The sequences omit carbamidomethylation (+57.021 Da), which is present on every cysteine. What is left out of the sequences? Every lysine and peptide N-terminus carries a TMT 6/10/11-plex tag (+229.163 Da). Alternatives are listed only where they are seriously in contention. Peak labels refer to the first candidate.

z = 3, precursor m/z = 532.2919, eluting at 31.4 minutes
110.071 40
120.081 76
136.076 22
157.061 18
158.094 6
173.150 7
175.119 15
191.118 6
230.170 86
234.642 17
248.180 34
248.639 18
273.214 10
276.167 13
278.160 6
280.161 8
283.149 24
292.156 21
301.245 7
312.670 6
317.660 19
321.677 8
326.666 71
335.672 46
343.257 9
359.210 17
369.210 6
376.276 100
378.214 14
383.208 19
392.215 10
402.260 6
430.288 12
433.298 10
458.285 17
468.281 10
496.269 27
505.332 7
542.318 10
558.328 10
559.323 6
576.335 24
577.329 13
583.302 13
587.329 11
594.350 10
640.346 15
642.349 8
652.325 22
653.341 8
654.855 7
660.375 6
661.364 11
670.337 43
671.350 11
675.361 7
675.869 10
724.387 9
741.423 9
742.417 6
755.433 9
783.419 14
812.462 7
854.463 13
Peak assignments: 376.276 -> y1 +K | 594.350 -> y2 +W(+31.99) | 741.423 -> y3 +F | 812.462 -> y4 +A | 359.210 -> b1 +E | 496.269 -> b2 +H | 248.639 -> b2^2 | 583.302 -> b3 +S | 292.156 -> b3^2 | 670.337 -> b4 +S | 335.672 -> b4^2 | 783.419 -> b5 +L | 392.215 -> b5^2 | 854.463 -> b6 +A | 576.335 -> y2-H2O | 577.329 -> y2-NH3 | 724.387 -> y3-NH3 | 283.149 -> b3-H2O^2 | 652.325 -> b4-H2O | 326.666 -> b4-H2O^2 | 383.208 -> b5-H2O^2 | 468.281 -> a2 | 110.071 -> immonium H | 120.081 -> immonium F | 230.170 -> cleaved tag
Ranking:
#1 EHSSLAFW(+31.99)K (0.90)
Formula: C68[13C]8H113N15[15N]2O20
Theoretical neutral mass: 1593.8557 Da
Matched intensity: 64%
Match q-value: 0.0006
Protein: Beta-2-glycoprotein 1 (APOH, P02749)
Position in protein: 328-336

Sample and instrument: Material from Homo sapiens was analysed. The sample: material: vitreous humor. The protease used was trypsin. Instrument: Orbitrap Exploris 480, HCD.